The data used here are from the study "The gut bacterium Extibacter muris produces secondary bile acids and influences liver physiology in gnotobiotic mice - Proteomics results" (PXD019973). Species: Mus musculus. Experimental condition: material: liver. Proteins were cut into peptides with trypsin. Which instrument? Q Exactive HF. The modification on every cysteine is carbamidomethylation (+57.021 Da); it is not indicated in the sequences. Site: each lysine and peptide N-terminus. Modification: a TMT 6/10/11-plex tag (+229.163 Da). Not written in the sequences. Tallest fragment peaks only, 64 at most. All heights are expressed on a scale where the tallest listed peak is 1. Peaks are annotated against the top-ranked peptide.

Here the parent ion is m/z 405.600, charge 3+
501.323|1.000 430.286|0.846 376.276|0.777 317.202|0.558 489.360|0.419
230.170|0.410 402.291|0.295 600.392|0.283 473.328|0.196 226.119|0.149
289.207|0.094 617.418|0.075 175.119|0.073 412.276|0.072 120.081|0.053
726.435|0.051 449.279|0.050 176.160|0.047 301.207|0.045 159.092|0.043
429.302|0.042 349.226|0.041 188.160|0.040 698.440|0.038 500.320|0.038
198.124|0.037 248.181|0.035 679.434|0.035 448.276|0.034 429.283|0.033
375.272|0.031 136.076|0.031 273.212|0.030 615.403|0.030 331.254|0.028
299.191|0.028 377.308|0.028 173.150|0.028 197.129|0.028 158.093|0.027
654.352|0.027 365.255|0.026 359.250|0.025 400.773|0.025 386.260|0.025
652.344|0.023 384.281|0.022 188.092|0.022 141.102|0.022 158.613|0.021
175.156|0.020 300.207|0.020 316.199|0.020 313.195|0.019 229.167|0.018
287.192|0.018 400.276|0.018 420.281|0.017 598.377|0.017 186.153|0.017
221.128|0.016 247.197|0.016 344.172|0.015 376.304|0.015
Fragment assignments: 376.276 y1 +K | 489.360 y2 +I | 617.418 y3 +Q | 317.202 b1 +S | 430.286 b2 +L | 501.323 b3 +A | 598.377 b4 +P | 726.435 b5 +Q | 359.250 y1-NH3 | 600.392 y3-NH3 | 349.226 y4-NH3²⁺ | 412.276 b2-H2O | 289.207 a1 | 402.291 a2 | 473.328 a3 | 698.440 a5 | 198.124 int(PQ-CO) | 226.119 int(PQ) | 230.170 cleaved tag
Suggested sequence: SLAPQIK
Match confidence: almost certain
Calculated mass: 1213.7800 Da
Intensity explained: 81%
Backbone bonds with an ion: 6 of 6
Source protein: Argininosuccinate synthase (Ass1, P16460)
Location: 134-140
Stretches of unproven order: none